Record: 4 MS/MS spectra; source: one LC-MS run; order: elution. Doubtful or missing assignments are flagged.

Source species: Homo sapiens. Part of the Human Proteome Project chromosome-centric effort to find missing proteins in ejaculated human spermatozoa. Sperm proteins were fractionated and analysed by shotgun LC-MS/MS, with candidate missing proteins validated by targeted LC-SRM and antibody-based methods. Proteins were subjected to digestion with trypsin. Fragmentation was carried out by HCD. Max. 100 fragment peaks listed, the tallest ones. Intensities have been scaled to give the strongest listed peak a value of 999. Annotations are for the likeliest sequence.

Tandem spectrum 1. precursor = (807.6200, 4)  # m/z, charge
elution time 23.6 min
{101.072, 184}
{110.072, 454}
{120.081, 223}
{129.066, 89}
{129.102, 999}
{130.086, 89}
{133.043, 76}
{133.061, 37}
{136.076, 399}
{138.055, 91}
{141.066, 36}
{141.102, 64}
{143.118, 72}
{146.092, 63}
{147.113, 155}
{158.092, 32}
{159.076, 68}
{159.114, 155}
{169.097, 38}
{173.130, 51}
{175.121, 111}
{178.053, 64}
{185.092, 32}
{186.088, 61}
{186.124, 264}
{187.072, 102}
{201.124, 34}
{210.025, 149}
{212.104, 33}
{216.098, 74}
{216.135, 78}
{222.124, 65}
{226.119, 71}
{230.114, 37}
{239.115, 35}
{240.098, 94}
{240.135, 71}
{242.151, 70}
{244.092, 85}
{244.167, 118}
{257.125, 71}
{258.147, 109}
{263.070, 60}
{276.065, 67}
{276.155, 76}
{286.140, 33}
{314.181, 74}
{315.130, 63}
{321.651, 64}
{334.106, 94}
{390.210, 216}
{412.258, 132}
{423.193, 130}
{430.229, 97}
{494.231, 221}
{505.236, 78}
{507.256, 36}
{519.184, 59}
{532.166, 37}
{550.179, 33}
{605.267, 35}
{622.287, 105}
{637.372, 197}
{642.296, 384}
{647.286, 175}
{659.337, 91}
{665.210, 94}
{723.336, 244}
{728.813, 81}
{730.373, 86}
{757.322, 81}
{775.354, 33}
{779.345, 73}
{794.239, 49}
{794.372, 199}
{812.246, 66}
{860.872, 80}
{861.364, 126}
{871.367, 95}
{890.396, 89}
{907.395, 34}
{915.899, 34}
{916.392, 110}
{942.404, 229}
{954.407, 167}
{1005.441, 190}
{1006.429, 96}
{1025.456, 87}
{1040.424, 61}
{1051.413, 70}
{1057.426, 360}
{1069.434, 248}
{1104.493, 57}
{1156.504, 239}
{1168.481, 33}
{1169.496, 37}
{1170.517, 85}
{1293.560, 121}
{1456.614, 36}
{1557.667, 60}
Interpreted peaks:
175.121  y1
390.210  y3
505.236  y4
642.296  y5
321.651  y5^2
757.322  y6
871.367  y7
942.404  y8
1057.426  y9
1156.504  y10
1293.560  y11
647.286  y11^2
1456.614  y12
728.813  y12^2
1557.667  y13
779.345  y13^2
860.872  y14^2
1170.517  y20^2
186.124  b2
314.181  b3
158.092  y1-NH3
915.899  y15-H2O^2
916.392  y15-NH3^2
169.097  b2-NH3
286.140  internal VDA
101.072  immonium Q
110.072  immonium H
120.081  immonium F
136.076  immonium Y
Candidates, best first:
#1 GKQQ(deam)TESKGSFSIQYTYHVDANDHDQSR	possible
#2 GKQQTESKGSFSIQ(deam)YTYHVDANDHDQSR	unlikely
#3 GKQQTESKGSFSIQYTYHVDANDHDQSR selected as M+1	unlikely

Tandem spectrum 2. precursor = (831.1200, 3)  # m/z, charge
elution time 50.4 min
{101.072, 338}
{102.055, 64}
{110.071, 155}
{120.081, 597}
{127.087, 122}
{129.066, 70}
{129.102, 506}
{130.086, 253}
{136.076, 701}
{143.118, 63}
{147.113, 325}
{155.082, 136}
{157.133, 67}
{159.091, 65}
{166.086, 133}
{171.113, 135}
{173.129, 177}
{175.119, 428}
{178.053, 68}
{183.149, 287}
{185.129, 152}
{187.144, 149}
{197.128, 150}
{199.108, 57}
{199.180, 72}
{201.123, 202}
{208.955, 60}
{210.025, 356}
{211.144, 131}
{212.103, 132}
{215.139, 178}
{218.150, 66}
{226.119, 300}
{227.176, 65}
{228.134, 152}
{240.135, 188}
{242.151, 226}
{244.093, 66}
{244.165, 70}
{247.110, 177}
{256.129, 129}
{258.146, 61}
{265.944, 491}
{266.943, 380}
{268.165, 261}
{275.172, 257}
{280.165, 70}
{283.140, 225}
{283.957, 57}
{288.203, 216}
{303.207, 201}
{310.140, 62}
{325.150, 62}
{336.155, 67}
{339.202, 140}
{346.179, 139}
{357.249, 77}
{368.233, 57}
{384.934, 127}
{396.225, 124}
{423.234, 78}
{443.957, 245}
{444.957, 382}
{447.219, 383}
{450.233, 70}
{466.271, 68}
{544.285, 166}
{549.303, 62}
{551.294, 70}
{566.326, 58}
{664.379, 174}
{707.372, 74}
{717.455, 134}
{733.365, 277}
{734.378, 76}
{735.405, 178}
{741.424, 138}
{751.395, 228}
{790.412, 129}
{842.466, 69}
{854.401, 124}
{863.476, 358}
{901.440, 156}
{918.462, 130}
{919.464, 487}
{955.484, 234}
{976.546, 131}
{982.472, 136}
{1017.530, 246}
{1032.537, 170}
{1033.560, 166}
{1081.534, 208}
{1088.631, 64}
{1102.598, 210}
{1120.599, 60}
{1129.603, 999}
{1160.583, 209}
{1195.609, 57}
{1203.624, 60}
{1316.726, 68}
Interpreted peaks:
175.119  y1
288.203  y2
733.365  y6
919.464  y8
1032.537  y9
1129.603  y10
215.139  b2
423.234  b4
551.294  b6
664.379  b7
735.405  b8
863.476  b9
976.546  b10
1033.560  b11
1120.599  b12
901.440  y8-H2O
197.128  b2-H2O
268.165  b3-H2O
1102.598  b12-H2O
187.144  a2
240.135  internal LGS-H2O
242.151  internal GAL
258.146  internal LGS
339.202  internal LQP
101.072  immonium Q
102.055  immonium E
110.071  immonium H
Candidates, best first:
#1 TLAHGALAQLGSLQPLSVGC(cam)VEIR selected as M+1	likely
#2 TLAHGALAQLGSLQ(deam)PLSVGC(cam)VEIR	unlikely

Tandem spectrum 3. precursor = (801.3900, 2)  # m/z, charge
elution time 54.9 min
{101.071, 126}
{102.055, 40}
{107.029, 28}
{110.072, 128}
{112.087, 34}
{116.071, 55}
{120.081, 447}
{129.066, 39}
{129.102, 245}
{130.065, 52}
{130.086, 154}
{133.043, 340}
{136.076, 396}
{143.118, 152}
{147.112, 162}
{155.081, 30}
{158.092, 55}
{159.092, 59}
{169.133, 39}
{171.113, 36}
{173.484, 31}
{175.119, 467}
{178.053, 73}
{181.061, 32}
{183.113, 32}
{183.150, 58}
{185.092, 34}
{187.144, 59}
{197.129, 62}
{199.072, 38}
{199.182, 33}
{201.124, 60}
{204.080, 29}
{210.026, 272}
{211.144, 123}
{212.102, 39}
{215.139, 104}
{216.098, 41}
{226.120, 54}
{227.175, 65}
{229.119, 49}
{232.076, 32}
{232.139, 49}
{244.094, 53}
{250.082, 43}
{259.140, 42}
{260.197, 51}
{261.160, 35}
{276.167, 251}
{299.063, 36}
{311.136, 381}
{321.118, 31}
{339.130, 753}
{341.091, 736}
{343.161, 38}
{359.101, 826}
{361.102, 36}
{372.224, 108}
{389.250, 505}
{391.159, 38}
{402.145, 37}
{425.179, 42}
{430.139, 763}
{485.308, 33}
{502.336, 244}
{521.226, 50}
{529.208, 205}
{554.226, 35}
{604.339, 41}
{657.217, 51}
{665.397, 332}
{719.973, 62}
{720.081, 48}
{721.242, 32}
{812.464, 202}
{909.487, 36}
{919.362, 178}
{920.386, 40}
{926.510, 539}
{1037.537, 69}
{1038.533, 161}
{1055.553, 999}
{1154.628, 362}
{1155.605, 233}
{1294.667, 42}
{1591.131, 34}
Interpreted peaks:
175.119  y1
276.167  y2
389.250  y3
502.336  y4
665.397  y5
812.464  y6
926.510  y7
1055.553  y8
1154.628  y9
216.098  b2
158.092  y1-NH3
259.140  y2-NH3
372.224  y3-NH3
485.308  y4-NH3
909.487  y7-NH3
1037.537  y8-H2O
1038.533  y8-NH3
199.072  b2-NH3
359.101  b3-NH3
430.139  b4-NH3
529.208  b5-NH3
919.362  b8-NH3
101.071  a1
143.118  internal AV-CO
171.113  internal AV
187.144  internal LT-CO
197.129  internal LT-H2O
199.182  internal IL-CO
201.124  internal VE-CO
204.080  internal C(cam)A-CO
215.139  internal LT
227.175  internal IL
229.119  internal VE
232.076  internal C(cam)A
244.094  internal EN
343.161  internal VEN
391.159  internal ENF
425.179  internal NFY
554.226  internal ENFY
102.055  immonium E
112.087  immonium R-NH3
120.081  immonium F
133.043  immonium C(cam)
136.076  immonium Y
Candidates, best first:
#1 QSC(cam)AVENFYILTR selected as M+1	possible
#2 Q(deam)SC(cam)AVENFYILTR	possible

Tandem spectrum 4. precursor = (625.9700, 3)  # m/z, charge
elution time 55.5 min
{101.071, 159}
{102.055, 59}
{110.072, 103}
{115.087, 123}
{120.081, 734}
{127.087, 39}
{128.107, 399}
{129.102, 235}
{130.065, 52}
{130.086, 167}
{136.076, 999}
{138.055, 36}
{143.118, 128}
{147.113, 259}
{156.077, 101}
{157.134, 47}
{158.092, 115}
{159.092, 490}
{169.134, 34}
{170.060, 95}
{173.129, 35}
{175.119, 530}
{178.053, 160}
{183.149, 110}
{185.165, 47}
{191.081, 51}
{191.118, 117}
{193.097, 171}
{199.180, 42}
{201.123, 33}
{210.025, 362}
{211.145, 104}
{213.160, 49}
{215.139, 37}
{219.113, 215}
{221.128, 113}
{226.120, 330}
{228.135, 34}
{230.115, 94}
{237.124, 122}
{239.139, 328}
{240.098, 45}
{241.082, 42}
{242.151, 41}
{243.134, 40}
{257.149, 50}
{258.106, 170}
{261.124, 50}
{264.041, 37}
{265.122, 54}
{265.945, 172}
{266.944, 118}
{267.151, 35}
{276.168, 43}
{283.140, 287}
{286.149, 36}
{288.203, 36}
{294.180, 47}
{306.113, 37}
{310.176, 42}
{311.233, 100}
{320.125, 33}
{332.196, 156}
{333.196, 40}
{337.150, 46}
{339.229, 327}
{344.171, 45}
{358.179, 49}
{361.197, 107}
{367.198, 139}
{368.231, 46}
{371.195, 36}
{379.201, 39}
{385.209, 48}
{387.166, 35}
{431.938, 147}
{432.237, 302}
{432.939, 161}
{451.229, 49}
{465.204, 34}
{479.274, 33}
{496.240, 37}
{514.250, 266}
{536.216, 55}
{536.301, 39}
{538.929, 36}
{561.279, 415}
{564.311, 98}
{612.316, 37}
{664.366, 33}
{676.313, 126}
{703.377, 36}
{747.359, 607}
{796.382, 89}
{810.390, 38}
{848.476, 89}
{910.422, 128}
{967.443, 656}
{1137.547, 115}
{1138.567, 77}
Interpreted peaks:
175.119  y1
361.197  y2
432.237  y3
561.279  y4
747.359  y5
910.422  y6
967.443  y7
1137.547  y9
810.390  y13^2
257.149  b2
385.209  b3
514.250  b4
796.382  b7
158.092  y1-NH3
344.171  y2-NH3
239.139  b2-H2O
367.198  b3-H2O
496.240  b4-H2O
128.107  a1
226.120  internal PQ
228.135  internal GLG
230.115  internal TQ
240.098  internal QE-H2O
258.106  internal QE
283.140  internal PQG
387.166  internal WEA
536.216  internal GYWE
101.071  immonium Q
102.055  immonium E
136.076  immonium Y
159.092  immonium W
Candidates, best first:
#1 (ac)-ITQEPQGLGYWEAWR	confident